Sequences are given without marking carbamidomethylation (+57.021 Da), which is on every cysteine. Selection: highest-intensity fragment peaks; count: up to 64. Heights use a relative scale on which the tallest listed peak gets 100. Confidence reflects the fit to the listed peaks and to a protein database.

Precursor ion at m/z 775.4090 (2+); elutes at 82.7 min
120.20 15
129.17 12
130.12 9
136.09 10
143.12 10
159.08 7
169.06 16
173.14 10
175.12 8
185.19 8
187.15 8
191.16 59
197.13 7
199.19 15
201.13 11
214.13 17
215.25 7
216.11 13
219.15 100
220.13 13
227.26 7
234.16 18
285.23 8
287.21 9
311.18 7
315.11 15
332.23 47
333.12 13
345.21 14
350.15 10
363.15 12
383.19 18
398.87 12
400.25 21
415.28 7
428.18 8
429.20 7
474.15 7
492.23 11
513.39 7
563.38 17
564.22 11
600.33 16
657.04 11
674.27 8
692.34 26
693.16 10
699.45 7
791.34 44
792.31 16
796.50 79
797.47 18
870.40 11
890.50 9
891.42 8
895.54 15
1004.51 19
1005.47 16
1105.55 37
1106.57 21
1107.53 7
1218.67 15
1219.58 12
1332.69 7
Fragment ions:
234.16: y2
363.15: y3
492.23: y4
563.38: y5
692.34: y6
791.34: y7
890.50: y8
1004.51: y9
1105.55: y10
1218.67: y11
219.15: b2
332.23: b3
129.17: y1-H2O
216.11: y2-H2O
345.21: y3-H2O
474.15: y4-H2O
674.27: y6-H2O
201.13: b2-H2O
191.16: a2
120.20: imm. F
693.16: y6 iso1
792.31: y7 iso1
1106.57: y10 iso1
1219.58: y11 iso1
Rank 1: AFLLTNVVEAEESK
P(correct): 99%
Mods: none
Matched intensity: 52%
Cleavages seen: 11 of 13
Species: Mycolicibacterium smegmatis

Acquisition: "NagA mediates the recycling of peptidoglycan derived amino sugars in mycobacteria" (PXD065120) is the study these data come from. The biological material was derived from Mycolicibacterium smegmatis. Recorded for this sample: material: whole cells; medium: Middlebrook 7H9; time: mid-exponential phase (OD600 0.8); genotype: nagA deletion mutant. The proteins had been digested by trypsin. Mass spectrometer used: Orbitrap Fusion. The fragment scans are low resolution (about ±0.5 m/z).